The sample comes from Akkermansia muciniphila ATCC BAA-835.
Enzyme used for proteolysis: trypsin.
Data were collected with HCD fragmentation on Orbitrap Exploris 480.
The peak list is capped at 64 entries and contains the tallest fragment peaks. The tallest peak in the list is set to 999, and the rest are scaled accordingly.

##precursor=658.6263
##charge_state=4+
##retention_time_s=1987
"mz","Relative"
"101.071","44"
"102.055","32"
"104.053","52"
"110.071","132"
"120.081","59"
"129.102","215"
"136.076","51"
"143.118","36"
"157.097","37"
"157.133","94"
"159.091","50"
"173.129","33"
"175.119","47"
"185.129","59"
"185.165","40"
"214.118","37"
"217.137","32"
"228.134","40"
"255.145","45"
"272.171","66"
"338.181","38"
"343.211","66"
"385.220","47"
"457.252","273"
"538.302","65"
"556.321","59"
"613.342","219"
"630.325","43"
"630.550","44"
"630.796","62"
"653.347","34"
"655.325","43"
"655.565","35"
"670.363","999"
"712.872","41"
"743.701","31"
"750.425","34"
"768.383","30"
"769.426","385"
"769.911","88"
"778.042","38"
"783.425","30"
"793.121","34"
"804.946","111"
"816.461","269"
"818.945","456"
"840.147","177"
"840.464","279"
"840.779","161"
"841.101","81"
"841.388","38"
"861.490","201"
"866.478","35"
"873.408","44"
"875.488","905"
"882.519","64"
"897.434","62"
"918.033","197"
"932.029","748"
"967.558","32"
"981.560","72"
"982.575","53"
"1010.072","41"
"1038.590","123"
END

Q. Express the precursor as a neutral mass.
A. 2630.476 Da = 4 × (m/z − 1.00728).

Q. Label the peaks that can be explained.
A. y1 (175.119); y2 (272.171); y3 (343.211); y4 (457.252); y5 (556.321); y6 (613.342); y7 (670.363); y8 (769.426); y8^2+ (385.220); y9 (882.519); y23^3+ (816.461); b2 (185.129); b13^2+ (712.872); b15^2+ (818.945); b16^2+ (875.488); b17^2+ (932.029); b18^2+ (981.560); b19^2+ (1010.072); b20^2+ (1038.590); y2-17 (255.145); b16-18^2+ (866.478); a2 (157.133); internal VG-28 (129.102); internal VG (157.097); internal VN (214.118); immonium E (102.055); immonium F (120.081)

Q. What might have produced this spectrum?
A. LAAEFAERPPRGEIVLLVGGVNAPR (99%)

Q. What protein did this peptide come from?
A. Ribosomal RNA small subunit methyltransferase I (rsmI, B2UPG8), residues 206 to 230.

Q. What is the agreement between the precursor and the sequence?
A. The calculated value is m/z 658.6237, and the resulting error is +4.0 ppm.